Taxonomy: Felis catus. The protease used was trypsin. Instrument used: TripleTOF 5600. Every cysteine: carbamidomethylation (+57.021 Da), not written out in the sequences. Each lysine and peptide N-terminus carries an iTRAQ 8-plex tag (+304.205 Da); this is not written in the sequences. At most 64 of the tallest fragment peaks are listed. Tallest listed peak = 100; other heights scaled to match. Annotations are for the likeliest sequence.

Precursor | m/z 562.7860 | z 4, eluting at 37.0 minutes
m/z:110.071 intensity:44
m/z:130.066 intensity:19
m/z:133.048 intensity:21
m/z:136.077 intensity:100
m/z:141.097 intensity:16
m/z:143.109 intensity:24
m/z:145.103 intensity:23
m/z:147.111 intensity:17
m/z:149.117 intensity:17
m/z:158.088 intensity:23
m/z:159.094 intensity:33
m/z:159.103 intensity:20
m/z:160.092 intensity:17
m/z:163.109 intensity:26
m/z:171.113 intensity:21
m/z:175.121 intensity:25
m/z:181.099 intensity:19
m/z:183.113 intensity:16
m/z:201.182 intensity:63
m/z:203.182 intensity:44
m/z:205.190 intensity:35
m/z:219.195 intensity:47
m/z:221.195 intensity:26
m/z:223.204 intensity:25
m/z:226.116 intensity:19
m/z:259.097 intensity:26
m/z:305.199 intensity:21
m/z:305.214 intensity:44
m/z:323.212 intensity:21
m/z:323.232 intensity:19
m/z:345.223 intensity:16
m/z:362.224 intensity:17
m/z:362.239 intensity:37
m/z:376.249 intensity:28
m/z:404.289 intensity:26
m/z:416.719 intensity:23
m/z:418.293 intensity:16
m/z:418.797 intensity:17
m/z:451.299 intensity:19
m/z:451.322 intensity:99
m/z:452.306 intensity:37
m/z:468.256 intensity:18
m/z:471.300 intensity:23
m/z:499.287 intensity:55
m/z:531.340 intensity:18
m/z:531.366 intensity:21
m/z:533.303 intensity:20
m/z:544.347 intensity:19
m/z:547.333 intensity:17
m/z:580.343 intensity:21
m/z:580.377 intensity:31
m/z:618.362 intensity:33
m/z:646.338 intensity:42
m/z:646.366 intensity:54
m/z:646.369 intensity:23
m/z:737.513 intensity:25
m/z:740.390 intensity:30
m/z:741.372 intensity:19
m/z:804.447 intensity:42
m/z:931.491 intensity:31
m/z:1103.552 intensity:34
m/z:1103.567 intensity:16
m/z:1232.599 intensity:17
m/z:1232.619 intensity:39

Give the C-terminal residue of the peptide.
That is lysine (K).

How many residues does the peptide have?
Its length is 13 residues.

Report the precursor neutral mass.
The neutral mass is 2247.115 Da, from (m/z − 1.00728) × 4.

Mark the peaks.
451.322 (y(1) +K), 740.390 (y(3) +CE), 362.239 (b(1) +G), 499.287 (b(2) +H), 646.366 (b(3) +F), 416.719 (b(4)^2 +W), 931.491 (b(5) +V), 1103.552 (b(7) +GD), 1232.599 (b(8) +E), 471.300 (a(2)), 618.362 (a(3)), 110.071 (H immonium), 136.077 (Y immonium), 159.094 (W immonium), 305.214 (tag ion)

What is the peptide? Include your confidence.
GHFWVGDELYCEK (99%)

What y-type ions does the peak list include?
y1 and y3.

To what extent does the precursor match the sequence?
The calculated m/z comes out at 562.7884, for an error of -4.2 ppm.

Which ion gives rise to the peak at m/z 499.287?
That peak, m/z 499.287, is b(2): the first 2 residues (GH), charge 1+.